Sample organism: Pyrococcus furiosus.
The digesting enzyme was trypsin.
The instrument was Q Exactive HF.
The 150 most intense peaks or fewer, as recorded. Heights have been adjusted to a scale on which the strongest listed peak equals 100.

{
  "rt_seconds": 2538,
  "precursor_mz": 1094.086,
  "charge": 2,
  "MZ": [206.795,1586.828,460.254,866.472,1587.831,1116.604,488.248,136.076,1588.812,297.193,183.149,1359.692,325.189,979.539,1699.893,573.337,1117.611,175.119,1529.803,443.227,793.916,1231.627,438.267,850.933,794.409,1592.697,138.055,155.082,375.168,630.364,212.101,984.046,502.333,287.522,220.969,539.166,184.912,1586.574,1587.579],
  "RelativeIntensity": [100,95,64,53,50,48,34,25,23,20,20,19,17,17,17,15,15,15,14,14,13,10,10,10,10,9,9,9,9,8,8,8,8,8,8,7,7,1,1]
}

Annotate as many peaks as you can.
{"175.119": "y1", "502.333": "y4", "866.472": "y8", "979.539": "y9", "1116.604": "y10", "1231.627": "y11", "1359.692": "y12", "1529.803": "y14", "1586.828": "y15", "793.916": "y15++", "1699.893": "y16", "984.046": "y19++", "375.168": "b4", "488.248": "b5", "460.254": "a5", "155.082": "internal GP", "212.101": "internal GGP", "325.189": "internal GGPI", "438.267": "internal PIIGG", "136.076": "Imm-Y", "1117.611": "y10 13C", "1587.831": "y15 13C"}

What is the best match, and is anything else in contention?
YGGPIIGGIQDHISGGYLLTR
Chance of being right: 99%

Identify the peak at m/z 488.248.
The peak at m/z 488.248 is assigned to b5, which represents the first 5 residues (YGGPI), charge 1+.

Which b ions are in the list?
b4 and b5.